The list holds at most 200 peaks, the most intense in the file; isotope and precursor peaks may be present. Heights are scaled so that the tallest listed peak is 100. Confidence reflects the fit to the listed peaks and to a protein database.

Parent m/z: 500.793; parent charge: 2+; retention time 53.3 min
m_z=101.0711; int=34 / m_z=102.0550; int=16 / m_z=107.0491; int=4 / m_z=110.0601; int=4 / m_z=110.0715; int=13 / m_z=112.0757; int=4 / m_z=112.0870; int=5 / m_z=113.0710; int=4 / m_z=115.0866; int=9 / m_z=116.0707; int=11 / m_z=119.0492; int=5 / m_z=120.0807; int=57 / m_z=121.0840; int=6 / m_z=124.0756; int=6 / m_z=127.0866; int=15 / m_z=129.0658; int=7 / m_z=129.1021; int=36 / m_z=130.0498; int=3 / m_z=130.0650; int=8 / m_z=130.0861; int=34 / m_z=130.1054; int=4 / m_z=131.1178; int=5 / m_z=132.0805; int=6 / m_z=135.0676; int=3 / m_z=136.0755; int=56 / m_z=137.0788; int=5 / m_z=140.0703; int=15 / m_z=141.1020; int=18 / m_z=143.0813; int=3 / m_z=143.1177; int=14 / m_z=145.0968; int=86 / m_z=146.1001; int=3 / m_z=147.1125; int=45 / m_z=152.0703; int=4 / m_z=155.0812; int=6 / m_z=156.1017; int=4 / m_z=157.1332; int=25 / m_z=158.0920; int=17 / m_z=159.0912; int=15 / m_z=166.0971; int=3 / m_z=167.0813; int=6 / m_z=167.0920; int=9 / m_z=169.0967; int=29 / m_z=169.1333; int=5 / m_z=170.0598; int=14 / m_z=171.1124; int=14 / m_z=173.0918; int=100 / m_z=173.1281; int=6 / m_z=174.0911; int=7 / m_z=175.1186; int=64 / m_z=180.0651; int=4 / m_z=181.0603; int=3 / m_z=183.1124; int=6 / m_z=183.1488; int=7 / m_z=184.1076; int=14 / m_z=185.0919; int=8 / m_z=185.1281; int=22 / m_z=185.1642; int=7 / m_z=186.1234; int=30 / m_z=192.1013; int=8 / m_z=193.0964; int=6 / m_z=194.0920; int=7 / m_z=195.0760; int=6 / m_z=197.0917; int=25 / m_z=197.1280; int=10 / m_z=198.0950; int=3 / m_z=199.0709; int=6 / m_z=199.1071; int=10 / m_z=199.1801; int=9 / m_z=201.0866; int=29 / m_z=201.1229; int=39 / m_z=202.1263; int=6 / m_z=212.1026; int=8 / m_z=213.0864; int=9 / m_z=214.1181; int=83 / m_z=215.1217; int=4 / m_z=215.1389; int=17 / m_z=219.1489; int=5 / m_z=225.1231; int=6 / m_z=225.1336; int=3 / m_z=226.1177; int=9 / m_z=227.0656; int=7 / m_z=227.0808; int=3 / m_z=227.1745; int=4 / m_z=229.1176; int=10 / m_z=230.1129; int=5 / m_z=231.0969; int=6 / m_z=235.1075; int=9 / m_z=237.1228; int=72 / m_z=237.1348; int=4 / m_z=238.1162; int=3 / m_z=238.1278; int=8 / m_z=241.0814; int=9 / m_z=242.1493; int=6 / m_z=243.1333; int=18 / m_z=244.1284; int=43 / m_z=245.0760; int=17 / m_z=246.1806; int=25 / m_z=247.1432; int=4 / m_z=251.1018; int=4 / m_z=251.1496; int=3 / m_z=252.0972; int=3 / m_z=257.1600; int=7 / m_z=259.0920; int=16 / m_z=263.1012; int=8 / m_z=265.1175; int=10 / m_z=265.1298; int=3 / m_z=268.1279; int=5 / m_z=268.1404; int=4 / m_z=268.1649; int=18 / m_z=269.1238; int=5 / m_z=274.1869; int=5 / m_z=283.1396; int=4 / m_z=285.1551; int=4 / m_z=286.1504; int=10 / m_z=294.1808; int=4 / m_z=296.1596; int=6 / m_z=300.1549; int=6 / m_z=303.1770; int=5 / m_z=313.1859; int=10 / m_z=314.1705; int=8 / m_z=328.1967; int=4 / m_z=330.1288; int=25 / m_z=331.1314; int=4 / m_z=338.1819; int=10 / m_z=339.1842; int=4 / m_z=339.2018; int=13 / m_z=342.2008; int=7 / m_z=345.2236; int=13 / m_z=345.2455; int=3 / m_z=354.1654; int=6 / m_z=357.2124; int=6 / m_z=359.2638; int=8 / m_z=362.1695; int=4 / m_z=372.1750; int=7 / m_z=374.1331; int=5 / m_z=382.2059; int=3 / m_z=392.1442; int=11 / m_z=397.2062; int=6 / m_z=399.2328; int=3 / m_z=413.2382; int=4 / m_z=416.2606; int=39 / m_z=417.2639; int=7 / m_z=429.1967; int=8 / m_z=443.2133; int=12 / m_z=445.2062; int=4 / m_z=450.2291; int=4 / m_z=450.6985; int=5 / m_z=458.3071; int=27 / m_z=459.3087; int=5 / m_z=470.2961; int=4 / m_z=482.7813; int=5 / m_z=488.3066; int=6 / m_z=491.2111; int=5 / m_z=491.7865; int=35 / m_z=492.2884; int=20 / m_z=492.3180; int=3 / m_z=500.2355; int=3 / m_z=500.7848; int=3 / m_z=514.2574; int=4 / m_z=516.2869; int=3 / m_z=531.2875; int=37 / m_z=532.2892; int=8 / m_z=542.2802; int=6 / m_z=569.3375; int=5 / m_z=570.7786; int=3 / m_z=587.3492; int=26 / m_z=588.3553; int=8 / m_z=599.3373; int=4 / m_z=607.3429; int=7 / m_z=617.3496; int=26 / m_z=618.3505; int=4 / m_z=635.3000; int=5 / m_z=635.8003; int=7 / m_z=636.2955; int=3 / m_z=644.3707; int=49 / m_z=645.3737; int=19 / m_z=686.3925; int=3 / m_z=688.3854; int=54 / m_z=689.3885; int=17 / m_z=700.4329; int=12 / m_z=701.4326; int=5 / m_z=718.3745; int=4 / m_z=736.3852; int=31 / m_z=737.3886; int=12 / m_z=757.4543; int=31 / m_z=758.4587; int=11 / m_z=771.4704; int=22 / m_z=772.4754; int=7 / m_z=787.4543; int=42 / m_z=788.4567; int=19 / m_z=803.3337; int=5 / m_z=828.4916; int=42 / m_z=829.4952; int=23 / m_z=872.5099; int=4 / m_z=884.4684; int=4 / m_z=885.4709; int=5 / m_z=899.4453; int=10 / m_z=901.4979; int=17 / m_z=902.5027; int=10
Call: TAALIDIQR (99%)
Mods: none; Molecular formula: C43H77N13O14; Monoisotopic mass: 999.5713 Da; Cleavages seen: 7 of 8; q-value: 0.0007; Source protein: Bm7075 (bma-pho-8, A0A0K0JQU1); Residues whose order the peaks leave open: T1-A2
Fragment annotation:
173.09 → b2
145.10 → a2
175.12 → y1
644.37 → y5
244.13 → b3
828.49 → y7
416.26 → y3
531.29 → y4
491.79 → parent-H2O++
101.07 → imm Q
757.45 → y6
829.50 → y7 iso1
492.29 → parent-H2O++ iso1
645.37 → y5 iso1
158.09 → y1-NH3
339.20 → b4-H2O
758.46 → y6 iso1
286.15 → y2-NH3
226.12 → b3-H2O
532.29 → y4 iso1
417.26 → y3 iso1
342.20 → int. LID
155.08 → b2-H2O
357.21 → b4
303.18 → y2
112.09 → imm R-NH3
413.24 → int. ALID
470.30 → b5
514.26 → y4-NH3
146.10 → a2 iso1
399.23 → y3-NH3

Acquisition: The sample was prepared from Brugia malayi. Worm lysis in SDS/DTT, FASP trypsin digestion, optional Fbs1-GYR N-glycopeptide enrichment, PNGase F deglycosylation in 18O water; nanoLC C18 (Aurora 25 cm) 180 min gradient, Q Exactive, top-10 stepped-energy HCD, technical triplicates. Sample details: material: microfilariae; time: microfilariae; treatment: PNGase F deglycosylation in 18O water; extract: total tryptic peptides (no enrichment). Protein cleavage by trypsin. Measured on Q Exactive (HCD).